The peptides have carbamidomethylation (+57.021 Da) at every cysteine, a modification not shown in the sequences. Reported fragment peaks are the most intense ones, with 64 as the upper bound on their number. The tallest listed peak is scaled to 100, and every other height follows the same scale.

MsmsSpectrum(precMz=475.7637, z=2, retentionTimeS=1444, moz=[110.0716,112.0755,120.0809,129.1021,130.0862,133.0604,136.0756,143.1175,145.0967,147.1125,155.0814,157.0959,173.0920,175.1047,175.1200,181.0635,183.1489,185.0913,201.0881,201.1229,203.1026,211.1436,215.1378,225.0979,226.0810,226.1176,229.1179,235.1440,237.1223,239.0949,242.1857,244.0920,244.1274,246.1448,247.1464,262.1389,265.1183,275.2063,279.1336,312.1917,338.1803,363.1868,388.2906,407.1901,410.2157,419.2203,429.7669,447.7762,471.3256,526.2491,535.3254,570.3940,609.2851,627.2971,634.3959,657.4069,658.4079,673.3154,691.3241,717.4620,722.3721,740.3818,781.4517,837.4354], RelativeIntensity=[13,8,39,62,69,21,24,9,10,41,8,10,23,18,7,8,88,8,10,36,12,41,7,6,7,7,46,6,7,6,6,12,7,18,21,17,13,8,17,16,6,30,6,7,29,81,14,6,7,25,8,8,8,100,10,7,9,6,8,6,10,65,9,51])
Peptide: IPLTYTDK
How sure: 0.99
Mods: none; Error: +0.8 ppm; Matched intensity: 61%; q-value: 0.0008; Order not fixed by the main ion series: none
Explained peaks:
y1-H2O: 129.1021
y1-NH3: 130.0862
imm. Y: 136.0756
y1: 147.1125
a2: 183.1489
b2: 211.1436
internal-LT: 215.1378
internal-TY-CO: 237.1223
y2-H2O: 244.1274
y2: 262.1389
internal-TY: 265.1183
internal-PLT: 312.1917
y3: 363.1868
y7-H2O++: 410.2157
y7++: 419.2203
y4: 526.2491
y5-H2O: 609.2851
y5: 627.2971
internal-PLTYTD: 691.3241
y6-H2O: 722.3721
y6: 740.3818
y7: 837.4354

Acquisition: Digested with trypsin. The instrument was Q Exactive, and the fragmentation method was HCD.